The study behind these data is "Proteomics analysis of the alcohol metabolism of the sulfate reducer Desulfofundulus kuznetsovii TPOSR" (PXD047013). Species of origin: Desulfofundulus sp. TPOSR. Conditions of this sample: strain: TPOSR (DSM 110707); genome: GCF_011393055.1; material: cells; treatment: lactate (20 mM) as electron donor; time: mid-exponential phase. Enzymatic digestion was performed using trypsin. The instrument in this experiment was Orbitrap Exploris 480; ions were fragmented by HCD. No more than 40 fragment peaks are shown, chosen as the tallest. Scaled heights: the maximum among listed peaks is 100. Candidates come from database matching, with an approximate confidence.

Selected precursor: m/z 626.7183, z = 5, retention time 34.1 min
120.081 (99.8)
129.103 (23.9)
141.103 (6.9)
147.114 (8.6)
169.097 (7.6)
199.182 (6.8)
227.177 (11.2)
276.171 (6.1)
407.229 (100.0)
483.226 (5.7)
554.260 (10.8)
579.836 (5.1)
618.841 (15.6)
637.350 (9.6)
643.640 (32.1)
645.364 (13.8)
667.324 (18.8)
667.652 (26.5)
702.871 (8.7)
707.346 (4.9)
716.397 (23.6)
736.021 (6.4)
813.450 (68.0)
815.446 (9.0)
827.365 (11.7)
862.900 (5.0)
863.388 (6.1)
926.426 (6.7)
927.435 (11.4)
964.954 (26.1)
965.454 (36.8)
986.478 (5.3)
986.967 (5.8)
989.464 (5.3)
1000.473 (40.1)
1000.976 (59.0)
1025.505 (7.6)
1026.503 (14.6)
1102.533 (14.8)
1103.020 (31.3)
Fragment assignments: 147.114: y1 +K, 645.364: y6, 716.397: y7 +A, 813.450: y8 +P, 407.229: y8++, 276.171: b2 +FK, 964.954: b16++, 643.640: b16+++, 1000.473: b17++ +A, 667.324: b17+++, 129.103: y1-H2O, 141.103: internal PA-CO, 169.097: internal PA, 554.260: internal PAENAA, 120.081: imm. F, 965.454: b16++ 13C, 1000.976: b17++ 13C
Suggested sequence: FKTMQGYHVLHPMGWDAFGLPAENAAIK
Estimated probability: 90%
Monoisotopic mass: 3128.5365 Da; Mass error: +6.0 ppm; Share of listed intensity explained: 71%; Backbone bonds with an ion: 7 of 27; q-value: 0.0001; Precursor neutral mass: 3128.555 Da